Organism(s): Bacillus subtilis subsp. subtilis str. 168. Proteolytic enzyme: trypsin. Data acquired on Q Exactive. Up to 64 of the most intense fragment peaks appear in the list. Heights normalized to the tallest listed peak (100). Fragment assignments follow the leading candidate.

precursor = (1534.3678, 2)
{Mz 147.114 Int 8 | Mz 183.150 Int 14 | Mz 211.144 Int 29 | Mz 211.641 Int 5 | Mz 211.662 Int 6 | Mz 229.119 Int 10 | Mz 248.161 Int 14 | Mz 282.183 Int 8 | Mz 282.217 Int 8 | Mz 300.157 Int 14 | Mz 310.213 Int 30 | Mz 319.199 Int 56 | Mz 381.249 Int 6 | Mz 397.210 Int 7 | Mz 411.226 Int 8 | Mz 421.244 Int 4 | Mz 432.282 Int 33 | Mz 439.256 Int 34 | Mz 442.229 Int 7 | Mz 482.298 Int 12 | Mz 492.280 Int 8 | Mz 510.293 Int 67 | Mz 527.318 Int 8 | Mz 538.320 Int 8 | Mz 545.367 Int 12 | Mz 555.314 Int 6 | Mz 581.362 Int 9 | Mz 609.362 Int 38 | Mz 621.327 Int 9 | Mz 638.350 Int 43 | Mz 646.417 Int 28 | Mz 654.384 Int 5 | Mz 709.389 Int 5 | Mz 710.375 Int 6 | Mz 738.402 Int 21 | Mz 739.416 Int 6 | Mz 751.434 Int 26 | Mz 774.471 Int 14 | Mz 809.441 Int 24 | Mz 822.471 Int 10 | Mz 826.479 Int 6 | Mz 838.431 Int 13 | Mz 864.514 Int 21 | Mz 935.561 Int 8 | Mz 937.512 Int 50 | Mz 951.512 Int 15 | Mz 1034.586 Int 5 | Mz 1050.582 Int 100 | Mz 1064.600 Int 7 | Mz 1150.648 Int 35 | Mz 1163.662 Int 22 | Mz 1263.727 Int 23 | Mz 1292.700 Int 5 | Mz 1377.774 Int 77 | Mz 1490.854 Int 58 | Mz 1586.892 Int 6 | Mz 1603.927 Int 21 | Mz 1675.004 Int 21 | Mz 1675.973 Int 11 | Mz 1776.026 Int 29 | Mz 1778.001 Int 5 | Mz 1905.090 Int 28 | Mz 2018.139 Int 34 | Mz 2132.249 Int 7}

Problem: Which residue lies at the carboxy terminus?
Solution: That is lysine (K).

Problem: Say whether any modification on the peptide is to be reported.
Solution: Negative.

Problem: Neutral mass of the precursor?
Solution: The neutral mass is 3066.721 Da, from (m/z − 1.00728) × 2.

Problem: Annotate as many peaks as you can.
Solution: 147.114 y1, 248.161 y2, 319.199 y3, 432.282 y4, 545.367 y5, 646.417 y6, 774.471 y7, 1150.648 y10, 1263.727 y11, 1377.774 y12, 1490.854 y13, 1603.927 y14, 1675.004 y15, 1776.026 y16, 1905.090 y17, 2018.139 y18, 229.119 b2, 300.157 b3, 397.210 b4, 510.293 b5, 609.362 b6, 738.402 b7, 809.441 b8, 937.512 b9, 1050.582 b10, 1163.662 b11, 1292.700 b12, 1586.892 y14-NH3, 492.280 b5-H2O, 482.298 a5, 581.362 a6, 183.150 int(PL-CO), 211.144 int(PL), 282.183 int(APL), 310.213 int(PLV), 381.249 int(APLV), 411.226 int(EAPL), 439.256 int(PLVE), 442.229 int(EAQL), 638.350 int(PLVEAQ)

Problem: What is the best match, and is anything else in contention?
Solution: {"VEAPLVEAQLIETALLNIVNYQTLIATK": "confident"}

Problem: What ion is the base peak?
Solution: m/z 1050.582 is assigned as b10, that is, the first 10 residues (VEAPLVEAQL), charge 1+.